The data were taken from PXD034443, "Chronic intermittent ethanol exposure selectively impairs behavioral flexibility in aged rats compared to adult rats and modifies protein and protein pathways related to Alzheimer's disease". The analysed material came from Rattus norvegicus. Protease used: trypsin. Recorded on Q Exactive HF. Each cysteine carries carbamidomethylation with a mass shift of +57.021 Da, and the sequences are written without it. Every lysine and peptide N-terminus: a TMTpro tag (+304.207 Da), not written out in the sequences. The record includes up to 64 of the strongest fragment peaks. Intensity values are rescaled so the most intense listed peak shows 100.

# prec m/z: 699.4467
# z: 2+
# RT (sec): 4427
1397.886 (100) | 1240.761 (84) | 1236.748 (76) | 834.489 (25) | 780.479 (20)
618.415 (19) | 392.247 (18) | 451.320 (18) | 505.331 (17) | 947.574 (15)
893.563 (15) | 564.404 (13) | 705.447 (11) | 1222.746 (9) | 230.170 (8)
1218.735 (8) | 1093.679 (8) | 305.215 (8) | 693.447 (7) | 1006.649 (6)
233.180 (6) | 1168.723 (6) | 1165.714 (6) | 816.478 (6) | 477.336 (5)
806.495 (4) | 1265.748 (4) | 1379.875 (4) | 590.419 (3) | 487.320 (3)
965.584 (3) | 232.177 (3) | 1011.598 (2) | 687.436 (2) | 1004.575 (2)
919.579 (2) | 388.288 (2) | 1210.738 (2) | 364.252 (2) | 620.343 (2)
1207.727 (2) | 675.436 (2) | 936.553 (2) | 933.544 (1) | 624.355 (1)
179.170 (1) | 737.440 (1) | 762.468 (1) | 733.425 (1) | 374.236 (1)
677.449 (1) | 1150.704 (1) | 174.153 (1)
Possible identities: {"SILSELK": "60%", "SLLSELK": "35%"}
Mass alone cannot separate the I and L versions.
Neutral mass: 1396.879 Da
Peaks accounted for, assuming the first: 451.320 y(1), 564.404 y(2), 693.447 y(3), 780.479 y(4), 893.563 y(5), 1006.649 y(6), 392.247 b(1), 505.331 b(2), 618.415 b(3), 705.447 b(4), 834.489 b(5), 947.574 b(6), 675.436 y(3)-H2O, 762.468 y(4)-H2O, 487.320 b(2)-H2O, 687.436 b(4)-H2O, 816.478 b(5)-H2O, 364.252 a(1), 477.336 a(2), 590.419 a(3), 677.449 a(4), 806.495 a(5), 919.579 a(6), 1397.886 precursor, 305.215 intact tag